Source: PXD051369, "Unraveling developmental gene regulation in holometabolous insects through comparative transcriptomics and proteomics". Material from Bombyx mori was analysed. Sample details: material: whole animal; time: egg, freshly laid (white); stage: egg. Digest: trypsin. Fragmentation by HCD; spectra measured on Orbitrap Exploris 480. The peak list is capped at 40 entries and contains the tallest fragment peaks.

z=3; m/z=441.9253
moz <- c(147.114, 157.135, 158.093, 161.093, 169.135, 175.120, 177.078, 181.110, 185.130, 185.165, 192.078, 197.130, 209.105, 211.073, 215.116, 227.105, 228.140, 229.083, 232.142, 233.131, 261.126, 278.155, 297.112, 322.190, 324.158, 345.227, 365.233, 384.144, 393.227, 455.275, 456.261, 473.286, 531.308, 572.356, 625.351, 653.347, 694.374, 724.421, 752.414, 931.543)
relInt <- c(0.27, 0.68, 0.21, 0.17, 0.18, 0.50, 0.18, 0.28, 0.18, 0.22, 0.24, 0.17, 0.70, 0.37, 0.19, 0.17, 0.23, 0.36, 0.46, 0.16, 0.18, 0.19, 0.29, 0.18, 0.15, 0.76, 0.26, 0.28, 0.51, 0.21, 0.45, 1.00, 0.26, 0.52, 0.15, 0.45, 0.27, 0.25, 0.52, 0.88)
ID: ALAHPYVVQLGR, 99%
Chemical formula: C61H98N18O15; Calculated monoisotopic mass: 1322.7459 Da; Share of listed intensity explained: 71%; Backbone bonds with an ion: 8 of 11; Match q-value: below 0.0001; Protein match: Exportin-1 (A0A8R1WJ60); Location: 689-700; Order taken from the database: A1-L2, A3-H4, P5-Y6
Peak identities: 175.120 [y_1], 232.142 [y_2], 345.227 [y_3], 473.286 [y_4], 572.356 [y_5], 931.543 [y_8], 185.130 [b_2], 393.227 [b_4], 653.347 [b_6], 752.414 [b_7], 158.093 [y_1-NH3], 215.116 [y_2-NH3], 455.275 [y_4-H2O], 456.261 [y_4-NH3], 157.135 [a_2], 365.233 [a_4], 625.351 [a_6], 724.421 [a_7], 181.110 [int. AH-CO], 209.105 [int. AH], 233.131 [int. PY-CO], 261.126 [int. PY], 322.190 [int. LAH]